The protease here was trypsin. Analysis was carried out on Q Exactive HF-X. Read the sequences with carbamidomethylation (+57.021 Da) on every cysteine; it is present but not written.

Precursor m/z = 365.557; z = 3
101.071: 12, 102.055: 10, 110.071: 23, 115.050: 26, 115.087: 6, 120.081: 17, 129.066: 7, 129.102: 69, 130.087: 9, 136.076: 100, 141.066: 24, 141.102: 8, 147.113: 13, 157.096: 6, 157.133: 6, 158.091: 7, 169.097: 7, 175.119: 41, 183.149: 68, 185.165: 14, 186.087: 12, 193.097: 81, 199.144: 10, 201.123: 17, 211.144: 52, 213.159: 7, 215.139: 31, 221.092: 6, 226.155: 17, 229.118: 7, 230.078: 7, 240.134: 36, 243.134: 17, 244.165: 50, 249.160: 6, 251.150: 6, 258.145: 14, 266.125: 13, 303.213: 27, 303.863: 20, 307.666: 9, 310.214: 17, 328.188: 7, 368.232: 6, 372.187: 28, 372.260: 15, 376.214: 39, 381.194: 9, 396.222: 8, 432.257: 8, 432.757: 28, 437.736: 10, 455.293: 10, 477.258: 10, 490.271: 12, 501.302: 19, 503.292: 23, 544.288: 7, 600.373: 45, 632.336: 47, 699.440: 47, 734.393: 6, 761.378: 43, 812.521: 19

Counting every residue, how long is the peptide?
Residues: 11.

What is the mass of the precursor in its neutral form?
By the relation M = (m/z − 1.00728) × 3, M is 1093.649 Da.

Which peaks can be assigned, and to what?
y(1) = 147.113, y(2) = 244.165, y(3) = 372.260, y(4) = 501.302, y(5) = 600.373, y(6) = 699.440, y(7) = 812.521, y(8)^2+ = 455.293, y(8)^3+ = 303.863, b(2) = 115.050, b(3) = 186.087, b(5) = 396.222, y(1)-18 = 129.102, y(1)-17 = 130.087, y(2)-18 = 226.155, a(3) = 158.091, int. PLV = 310.214, int. VVE = 328.188, E immonium = 102.055

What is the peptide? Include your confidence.
GGAPLVVEKPK [very high]